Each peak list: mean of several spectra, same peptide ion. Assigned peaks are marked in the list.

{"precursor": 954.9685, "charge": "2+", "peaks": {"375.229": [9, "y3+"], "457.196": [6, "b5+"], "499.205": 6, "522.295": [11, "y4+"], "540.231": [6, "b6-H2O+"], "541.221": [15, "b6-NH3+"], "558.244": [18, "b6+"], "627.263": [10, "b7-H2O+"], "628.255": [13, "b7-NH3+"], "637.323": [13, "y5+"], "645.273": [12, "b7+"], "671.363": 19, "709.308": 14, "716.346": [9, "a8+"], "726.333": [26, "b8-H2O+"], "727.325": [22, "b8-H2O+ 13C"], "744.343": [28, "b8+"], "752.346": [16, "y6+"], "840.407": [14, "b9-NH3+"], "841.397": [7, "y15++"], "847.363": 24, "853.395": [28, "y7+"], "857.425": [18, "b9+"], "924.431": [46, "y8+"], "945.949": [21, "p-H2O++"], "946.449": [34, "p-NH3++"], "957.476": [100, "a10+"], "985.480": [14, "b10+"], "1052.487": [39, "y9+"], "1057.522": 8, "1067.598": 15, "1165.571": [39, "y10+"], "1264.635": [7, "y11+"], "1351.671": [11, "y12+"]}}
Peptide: AGVDNTSVLQATDDFISR
Reliability: 99%
Chemical formula: C80H129N23O31 | Cleavages seen: 12 of 17 | Order not shown by the fragments: A1-V3, D4-N5, I16-R18

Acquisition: Sample species: Zea mays. The experiment used CID for fragmentation.